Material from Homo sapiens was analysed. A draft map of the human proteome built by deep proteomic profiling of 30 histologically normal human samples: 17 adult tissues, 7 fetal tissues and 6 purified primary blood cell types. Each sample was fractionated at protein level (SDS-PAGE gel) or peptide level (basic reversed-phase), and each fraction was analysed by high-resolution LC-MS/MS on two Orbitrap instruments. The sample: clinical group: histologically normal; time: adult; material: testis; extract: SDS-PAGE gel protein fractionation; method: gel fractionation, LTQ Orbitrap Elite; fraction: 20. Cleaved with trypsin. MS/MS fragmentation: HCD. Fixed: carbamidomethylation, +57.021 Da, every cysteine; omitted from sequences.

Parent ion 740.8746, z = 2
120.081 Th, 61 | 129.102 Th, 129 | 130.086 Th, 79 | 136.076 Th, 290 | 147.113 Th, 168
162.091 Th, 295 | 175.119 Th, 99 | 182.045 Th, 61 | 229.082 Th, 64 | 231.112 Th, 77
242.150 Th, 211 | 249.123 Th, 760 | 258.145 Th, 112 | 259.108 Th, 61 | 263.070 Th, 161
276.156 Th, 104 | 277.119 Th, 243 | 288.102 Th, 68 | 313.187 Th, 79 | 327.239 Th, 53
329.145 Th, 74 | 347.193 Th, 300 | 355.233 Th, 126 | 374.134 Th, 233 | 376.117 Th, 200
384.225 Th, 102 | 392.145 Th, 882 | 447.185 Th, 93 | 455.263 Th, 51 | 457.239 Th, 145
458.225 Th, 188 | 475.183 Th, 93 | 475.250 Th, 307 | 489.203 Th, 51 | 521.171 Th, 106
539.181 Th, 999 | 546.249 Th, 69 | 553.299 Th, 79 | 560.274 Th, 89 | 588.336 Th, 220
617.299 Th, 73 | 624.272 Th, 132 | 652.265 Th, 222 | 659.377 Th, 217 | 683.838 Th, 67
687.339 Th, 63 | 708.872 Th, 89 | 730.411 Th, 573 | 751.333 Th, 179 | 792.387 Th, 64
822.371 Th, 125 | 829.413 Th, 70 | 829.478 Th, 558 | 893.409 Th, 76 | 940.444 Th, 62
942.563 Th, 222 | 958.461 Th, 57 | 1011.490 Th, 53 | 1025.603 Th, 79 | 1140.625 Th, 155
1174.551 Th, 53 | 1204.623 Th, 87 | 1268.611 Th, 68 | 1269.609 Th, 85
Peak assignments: 147.113 -> y1+ +K; 276.156 -> y2+ +E; 347.193 -> y3+ +A; 475.250 -> y4+ +Q; 588.336 -> y5+ +I; 659.377 -> y6+ +A; 730.411 -> y7+ +A; 829.478 -> y8+ +V; 942.563 -> y9+ +I; 539.181 -> b4+; 652.265 -> b5+ +I; 751.333 -> b6+ +V; 822.371 -> b7+ +A; 893.409 -> b8+ +A; 129.102 -> y1-H2O+; 130.086 -> y1-NH3+; 258.145 -> y2-H2O+; 457.239 -> y4-H2O+; 458.225 -> y4-NH3+; 521.171 -> b4-H2O+; 624.272 -> a5+; 242.150 -> internal-IQ; 313.187 -> internal-AIQ; 329.145 -> internal-QAE; 355.233 -> internal-IVAA; 384.225 -> internal-AAIQ; 136.076 -> Imm-Y
Sequence: [Acetyl]-YSDMIVAAIQAEK (0.99)
Chemical formula: C65H105N15O22S | Monoisotopic mass: 1479.7279 Da | Precursor error: +4.5 ppm | Share of listed intensity explained: 55% | Bond coverage: 9 of 12 | Protein: Histone H1.0 (H1-0, P07305) | Protein positions: 28-40 | Precursor neutral mass: 1479.735 Da